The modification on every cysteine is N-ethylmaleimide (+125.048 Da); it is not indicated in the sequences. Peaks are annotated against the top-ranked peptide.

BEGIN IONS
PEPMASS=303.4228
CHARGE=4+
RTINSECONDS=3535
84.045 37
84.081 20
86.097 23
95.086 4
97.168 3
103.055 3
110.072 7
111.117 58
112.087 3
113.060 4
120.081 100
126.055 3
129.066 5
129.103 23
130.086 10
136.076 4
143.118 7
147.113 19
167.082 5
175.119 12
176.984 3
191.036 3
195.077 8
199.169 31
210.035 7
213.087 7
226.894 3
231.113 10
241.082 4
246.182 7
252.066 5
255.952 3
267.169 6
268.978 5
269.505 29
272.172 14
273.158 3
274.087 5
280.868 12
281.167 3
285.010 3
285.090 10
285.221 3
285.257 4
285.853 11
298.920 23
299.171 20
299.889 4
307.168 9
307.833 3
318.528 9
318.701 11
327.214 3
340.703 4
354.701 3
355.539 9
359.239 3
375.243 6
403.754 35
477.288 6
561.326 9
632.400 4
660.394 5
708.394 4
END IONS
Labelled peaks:
  84.05 imm(E-H2O)
  84.08 imm(K-NH3)
  86.10 imm(L/I)
  110.07 imm(H)
  112.09 imm(R-NH3)
  120.08 imm(F)
  129.10 y1-H2O
  130.09 y1-NH3
  147.11 y1
  241.08 b2-NH3
  246.18 y2
  269.51 y7^3
  298.92 precursor-H2O^4
  299.17 precursor-H2O^4 iso1
  318.53 y8^3
  318.70 y5^2
  327.21 int. GIR
  375.24 y6^2
  403.75 y7^2
  477.29 y8^2
Peptide candidates:
1. QEFGIRPHVK [99%]
Modifications: none
Monoisotopic mass: 1209.6618 Da
Precursor error: +0.2 ppm
Bonds covered: 6 of 9
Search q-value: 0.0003
Order not shown by the fragments: Q1-E2, R6-H8

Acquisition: The sample was sourced from Drosophila melanogaster. Recorded for this sample: strain: S2R+; material: cells; genotype: control knockdown (lacZ dsRNA). Digestion of the proteins employed trypsin. How were the spectra acquired? On Q Exactive Plus, using HCD.